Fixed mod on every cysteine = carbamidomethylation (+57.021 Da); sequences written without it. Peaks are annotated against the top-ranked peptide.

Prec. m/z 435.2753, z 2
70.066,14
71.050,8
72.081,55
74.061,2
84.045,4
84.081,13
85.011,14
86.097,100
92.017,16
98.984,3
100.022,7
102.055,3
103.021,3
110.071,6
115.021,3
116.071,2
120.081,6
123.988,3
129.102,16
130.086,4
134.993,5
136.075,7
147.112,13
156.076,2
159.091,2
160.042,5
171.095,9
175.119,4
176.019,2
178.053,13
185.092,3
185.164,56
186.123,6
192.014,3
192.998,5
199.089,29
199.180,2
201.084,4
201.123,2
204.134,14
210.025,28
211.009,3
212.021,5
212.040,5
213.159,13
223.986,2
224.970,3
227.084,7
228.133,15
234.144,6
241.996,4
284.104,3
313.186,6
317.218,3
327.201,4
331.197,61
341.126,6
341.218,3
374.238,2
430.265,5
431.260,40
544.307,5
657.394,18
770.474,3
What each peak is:
147.11 → y1
234.14 → y2
331.20 → y3
430.27 → y4
544.31 → y5
657.39 → y6
770.47 → y7
213.16 → b2
129.10 → y1-H2O
130.09 → y1-NH3
313.19 → y3-H2O
185.16 → a2
185.09 → internal PS
228.13 → internal LN
327.20 → internal LNV
341.22 → internal ILN
70.07 → imm P
72.08 → imm V
84.08 → imm K-NH3
86.10 → imm L/I
Top hit: VILNVPSK
Probability correct: 0.99
PTMs: none | Mass error: -2.5 ppm | Matched intensity: 58% | Source protein: Desmocollin-3 (DSC3, Q14574) | Residues: 35-42 | Residues the ladder does not order: none

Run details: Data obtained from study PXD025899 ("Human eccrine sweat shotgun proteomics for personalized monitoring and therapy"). Sample source (organism): Homo sapiens. The sample: material: eccrine sweat; clinical group: healthy. Proteins were cut into peptides with trypsin. Measured on Q Exactive Plus. Charge deconvolution was applied to those fragments whose charge was readable.